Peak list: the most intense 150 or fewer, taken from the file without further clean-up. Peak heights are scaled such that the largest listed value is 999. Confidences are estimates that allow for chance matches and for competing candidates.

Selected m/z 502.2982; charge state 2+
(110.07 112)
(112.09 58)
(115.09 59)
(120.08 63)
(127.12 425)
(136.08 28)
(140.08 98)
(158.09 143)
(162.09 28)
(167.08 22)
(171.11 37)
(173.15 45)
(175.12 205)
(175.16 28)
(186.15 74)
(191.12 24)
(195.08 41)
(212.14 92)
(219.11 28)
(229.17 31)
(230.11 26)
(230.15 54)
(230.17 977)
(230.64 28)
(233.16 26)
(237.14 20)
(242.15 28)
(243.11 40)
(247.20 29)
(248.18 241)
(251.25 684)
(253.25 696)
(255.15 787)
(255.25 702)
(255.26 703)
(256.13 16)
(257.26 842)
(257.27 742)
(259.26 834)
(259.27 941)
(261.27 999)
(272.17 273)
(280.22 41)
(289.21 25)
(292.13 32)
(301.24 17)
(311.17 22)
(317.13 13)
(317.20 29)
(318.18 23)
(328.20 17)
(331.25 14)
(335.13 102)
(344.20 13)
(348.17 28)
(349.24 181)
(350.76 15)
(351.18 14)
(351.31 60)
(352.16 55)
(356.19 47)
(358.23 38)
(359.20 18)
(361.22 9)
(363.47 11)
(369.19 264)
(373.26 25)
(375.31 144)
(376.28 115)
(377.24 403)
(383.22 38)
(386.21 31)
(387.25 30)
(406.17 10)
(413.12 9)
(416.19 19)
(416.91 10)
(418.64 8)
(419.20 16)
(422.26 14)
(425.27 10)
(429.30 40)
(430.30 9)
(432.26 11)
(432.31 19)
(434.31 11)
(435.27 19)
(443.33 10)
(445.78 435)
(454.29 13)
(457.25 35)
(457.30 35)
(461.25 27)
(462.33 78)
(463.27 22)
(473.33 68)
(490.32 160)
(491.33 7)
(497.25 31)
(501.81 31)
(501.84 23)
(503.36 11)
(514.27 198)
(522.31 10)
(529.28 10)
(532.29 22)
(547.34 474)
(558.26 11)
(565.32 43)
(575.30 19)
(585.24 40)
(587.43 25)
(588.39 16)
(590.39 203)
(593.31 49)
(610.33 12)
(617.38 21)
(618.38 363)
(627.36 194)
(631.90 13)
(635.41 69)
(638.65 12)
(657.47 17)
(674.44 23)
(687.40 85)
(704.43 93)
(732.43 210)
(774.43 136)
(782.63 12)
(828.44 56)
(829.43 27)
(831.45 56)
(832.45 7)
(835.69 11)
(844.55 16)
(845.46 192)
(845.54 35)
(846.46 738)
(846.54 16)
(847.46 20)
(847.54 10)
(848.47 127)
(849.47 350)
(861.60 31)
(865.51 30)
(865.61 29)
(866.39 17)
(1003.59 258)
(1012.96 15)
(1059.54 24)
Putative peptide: [+229.1629]-FIGANPR - 0.99
Mods: a TMT 6/10/11-plex tag on the N-terminus; Chemical formula: C43[13C]4H75N12[15N]O11; Calculated mass: 1002.5814 Da; Explained intensity: 33%; Cleavages seen: 6 of 6; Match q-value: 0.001; Protein: Neutral ceramidase (MGAL_10B062732, A0A8B6BSA5); Taxon: Mytilus galloprovincialis; Observed mass: 1002.582 Da
Labelled peaks:
112.09	imm R-17
120.08	imm F
127.12	reporter
158.09	y1-17
175.12	y1
230.17	intact tag
242.15	int IGA
243.11	int GAN
255.15	y2-17
272.17	y2
349.24	a1
356.19	int IGAN
369.19	y3-17
377.24	b1
386.21	y3
457.25	y4
462.33	a2
490.32	b2
491.33	b2 13C
497.25	y5-17
514.27	y5
547.34	b3
590.39	a4
610.33	y6-17
618.38	b4
627.36	y6
704.43	a5
732.43	b5
1003.59	precursor

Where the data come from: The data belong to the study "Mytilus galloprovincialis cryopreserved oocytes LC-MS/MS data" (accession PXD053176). This one is from Mytilus galloprovincialis. Conditions of this sample: material: oocytes; multiplexed conditions: seawater control, DMSO 1.5 M, ethylene glycol 1.5 M, each cryoprotectant with flash freezing or monitored slow freezing; fraction: 7. Proteolytic enzyme: trypsin. Measurements were performed with LTQ Orbitrap Elite as the instrument.